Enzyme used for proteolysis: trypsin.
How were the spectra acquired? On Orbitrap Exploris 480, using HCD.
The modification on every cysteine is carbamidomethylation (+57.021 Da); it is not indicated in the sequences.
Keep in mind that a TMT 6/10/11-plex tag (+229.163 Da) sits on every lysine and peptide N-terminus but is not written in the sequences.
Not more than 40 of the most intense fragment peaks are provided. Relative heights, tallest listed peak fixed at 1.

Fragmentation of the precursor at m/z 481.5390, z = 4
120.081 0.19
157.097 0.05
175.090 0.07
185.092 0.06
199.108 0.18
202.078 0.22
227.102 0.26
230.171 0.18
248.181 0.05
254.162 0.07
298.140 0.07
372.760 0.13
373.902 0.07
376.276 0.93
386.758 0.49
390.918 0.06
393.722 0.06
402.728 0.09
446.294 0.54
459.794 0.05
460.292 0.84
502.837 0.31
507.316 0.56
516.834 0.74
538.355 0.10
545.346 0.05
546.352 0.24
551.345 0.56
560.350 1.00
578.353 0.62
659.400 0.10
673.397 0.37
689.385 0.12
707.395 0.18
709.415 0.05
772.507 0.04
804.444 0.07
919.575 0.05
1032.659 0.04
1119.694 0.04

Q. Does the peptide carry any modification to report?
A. No.

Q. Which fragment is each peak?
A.
376.276 → y1 +K
507.316 → y2 +M
254.162 → y2^2
578.353 → y3 +A
707.395 → y4 +E
804.444 → y5 +P
402.728 → y5^2
772.507 → b3 +KGQ
386.758 → b3^2
919.575 → b4 +F
460.292 → b4^2
1032.659 → b5 +L
516.834 → b5^2
1119.694 → b6 +S
560.350 → b6^2
673.397 → b8^2 +PE
689.385 → y4-18
393.722 → y5-18^2
551.345 → b6-18^2
157.097 → int. SP-28
185.092 → int. SP
199.108 → int. PE-28
227.102 → int. PE
298.140 → int. PEA
120.081 → F immonium
230.171 → cleaved tag

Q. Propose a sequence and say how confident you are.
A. KGQFLSPEAMK - confident, 99%

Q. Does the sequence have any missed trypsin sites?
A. The sequence shows 1: after K1.